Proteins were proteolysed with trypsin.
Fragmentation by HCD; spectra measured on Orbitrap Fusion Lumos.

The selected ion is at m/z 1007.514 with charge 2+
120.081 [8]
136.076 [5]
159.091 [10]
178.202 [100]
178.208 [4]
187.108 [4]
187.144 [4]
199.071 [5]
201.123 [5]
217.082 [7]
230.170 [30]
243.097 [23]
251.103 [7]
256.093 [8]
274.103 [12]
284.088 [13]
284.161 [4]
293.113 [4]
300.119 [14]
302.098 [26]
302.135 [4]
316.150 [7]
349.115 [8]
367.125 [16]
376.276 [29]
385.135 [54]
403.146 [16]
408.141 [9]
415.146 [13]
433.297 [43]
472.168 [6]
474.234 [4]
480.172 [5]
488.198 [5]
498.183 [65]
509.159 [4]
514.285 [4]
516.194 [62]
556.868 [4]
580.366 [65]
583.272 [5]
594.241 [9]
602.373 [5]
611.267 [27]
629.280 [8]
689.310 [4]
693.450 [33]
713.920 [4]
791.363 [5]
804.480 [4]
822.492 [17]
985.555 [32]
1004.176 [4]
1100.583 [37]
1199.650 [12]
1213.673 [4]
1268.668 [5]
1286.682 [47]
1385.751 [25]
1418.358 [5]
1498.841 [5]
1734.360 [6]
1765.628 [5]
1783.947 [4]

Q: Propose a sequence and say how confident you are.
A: (+42.01)-AEGDTLVSVDYEIFGK(+229.16), probability 0.99

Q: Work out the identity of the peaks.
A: F immonium at 120.081; Y immonium at 136.076; internal-VS at 187.108; internal-DT-H2O at 199.071; internal-DT at 217.082; tag ion at 230.170; b2 at 243.097; internal-GDT-H2O at 256.093; internal-GDT at 274.103; internal-EGD-H2O at 284.088; internal-YE at 293.113; b3 at 300.119; internal-EGD at 302.098; internal-SVD at 302.135; y1 at 376.276; internal-EGDT at 403.146; internal-DYE at 408.141; b4 at 415.146; y2 at 433.297; a5 at 488.198; b5-H2O at 498.183; b5 at 516.194; y3 at 580.366; b6-H2O at 611.267; b6 at 629.280; y4 at 693.450; y5-H2O at 804.480; y5 at 822.492; y6 at 985.555; y7 at 1100.583; y8 at 1199.650; y9-H2O at 1268.668; y9 at 1286.682; y10 at 1385.751; y11 at 1498.841

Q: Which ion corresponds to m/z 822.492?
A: m/z 822.492 represents y5, namely the last 5 residues (EIFGK), charge 1+.